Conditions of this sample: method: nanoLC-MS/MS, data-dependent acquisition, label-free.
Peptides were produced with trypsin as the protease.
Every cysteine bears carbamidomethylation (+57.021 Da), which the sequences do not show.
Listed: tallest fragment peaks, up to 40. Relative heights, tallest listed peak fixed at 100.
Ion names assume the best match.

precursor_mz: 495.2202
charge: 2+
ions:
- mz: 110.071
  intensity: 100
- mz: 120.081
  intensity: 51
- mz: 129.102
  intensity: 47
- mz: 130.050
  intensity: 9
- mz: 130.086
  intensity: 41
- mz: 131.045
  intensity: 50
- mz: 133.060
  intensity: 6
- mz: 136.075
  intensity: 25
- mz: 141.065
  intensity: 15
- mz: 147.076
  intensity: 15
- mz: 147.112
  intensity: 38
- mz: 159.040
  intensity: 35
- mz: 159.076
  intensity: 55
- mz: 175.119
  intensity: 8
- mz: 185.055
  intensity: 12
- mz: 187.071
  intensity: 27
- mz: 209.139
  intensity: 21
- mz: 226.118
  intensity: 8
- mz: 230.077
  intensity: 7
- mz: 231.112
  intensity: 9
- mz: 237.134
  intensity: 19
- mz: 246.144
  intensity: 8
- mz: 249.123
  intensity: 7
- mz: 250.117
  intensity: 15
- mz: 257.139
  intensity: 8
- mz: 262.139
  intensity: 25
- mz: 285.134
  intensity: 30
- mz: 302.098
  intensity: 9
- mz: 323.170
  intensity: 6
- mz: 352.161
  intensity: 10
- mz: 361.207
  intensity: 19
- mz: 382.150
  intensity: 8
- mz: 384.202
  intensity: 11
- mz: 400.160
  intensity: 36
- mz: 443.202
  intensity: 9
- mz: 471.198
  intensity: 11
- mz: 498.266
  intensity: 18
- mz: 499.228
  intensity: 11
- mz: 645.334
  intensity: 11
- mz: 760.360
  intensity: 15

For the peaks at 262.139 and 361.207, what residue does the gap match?
The step is 99.068; valine (V) has residue mass 99.068 and matches it.

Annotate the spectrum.
y1 +K 147.112; y2 +D 262.139; y3 +V 361.207; y4 +H 498.266; y5 +F 645.334; y5 2+ 323.170; y6 +D 760.360; b1 +[Carbamyl]-D 159.040; b2 +A 230.077; y1-H2O 129.102; y1-NH3 130.086; a1 131.045; AD-CO internal 159.076; AD internal 187.071; HV-CO internal 209.139; HV internal 237.134; FH-CO internal 257.139; FH internal 285.134; HVD internal 352.161; FHV internal 384.202; DFH internal 400.160; ADFH internal 471.198; DFHV internal 499.228; H immonium 110.071; F immonium 120.081

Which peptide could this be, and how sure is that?
[Carbamyl]-DADFHVDK 85%

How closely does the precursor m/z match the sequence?
theoretical_mz=495.2198; error=+0.8 ppm.

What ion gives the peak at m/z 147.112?
m/z 147.112: y1, the last residue (K), charge 1+.

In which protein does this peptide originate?
Alpha-1-antiproteinase (Serpina1, P17475), residues 223 to 230 (shared; other genes: 1).

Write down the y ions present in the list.
y1, y2, y3, y4, y5 and y6.